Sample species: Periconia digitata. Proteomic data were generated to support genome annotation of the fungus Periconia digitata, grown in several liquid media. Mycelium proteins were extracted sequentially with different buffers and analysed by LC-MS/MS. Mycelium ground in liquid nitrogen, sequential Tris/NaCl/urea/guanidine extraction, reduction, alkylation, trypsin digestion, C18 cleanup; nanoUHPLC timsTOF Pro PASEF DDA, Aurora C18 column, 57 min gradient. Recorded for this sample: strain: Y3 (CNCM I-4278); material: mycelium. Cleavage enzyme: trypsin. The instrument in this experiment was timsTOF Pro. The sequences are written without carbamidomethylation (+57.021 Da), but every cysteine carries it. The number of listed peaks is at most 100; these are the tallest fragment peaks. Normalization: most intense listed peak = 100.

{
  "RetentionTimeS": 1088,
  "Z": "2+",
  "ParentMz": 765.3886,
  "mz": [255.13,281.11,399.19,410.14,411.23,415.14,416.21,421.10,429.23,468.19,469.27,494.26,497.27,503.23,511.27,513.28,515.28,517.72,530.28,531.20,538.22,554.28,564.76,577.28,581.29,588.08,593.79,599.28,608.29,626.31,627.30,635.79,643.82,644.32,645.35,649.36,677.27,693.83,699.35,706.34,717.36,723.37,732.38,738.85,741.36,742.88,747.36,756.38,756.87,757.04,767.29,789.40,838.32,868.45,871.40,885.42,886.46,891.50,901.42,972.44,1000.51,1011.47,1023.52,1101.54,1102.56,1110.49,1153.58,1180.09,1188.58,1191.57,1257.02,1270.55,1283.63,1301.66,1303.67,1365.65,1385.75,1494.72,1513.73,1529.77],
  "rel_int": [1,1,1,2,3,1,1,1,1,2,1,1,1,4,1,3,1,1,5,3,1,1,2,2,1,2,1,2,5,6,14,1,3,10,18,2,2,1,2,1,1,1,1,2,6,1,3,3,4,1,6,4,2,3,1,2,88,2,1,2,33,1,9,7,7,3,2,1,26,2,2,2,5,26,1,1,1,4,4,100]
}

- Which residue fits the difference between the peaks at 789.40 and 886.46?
  Difference 97.06, in line with proline (P) (residue mass 97.05).

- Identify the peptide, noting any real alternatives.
  EVLSTNPGSNEAAIK (99%)

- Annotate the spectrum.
  411.23 b4-H2O+
416.21 LSTN internal
429.23 b4+
530.28 b5+
626.31 b6-H2O+
627.30 b6-NH3+
644.32 b6+
645.35 y6+
723.37 b7-H2O+
732.38 y7+
741.36 b7+
756.38 p-H2O++
756.87 p-NH3++
789.40 y8+
868.45 y9-H2O+
885.42 b9+
886.46 y9+
1000.51 y10+
1101.54 y11+
1110.49 b11-H2O+
1188.58 y12+
1283.63 y13-H2O+
1301.66 y13+
1365.65 b14-H2O+
1529.77 p+

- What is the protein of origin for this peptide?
  PCI domain-containing protein (PDIGIT_LOCUS8487, A0A9W4XS00), residues 30 to 44.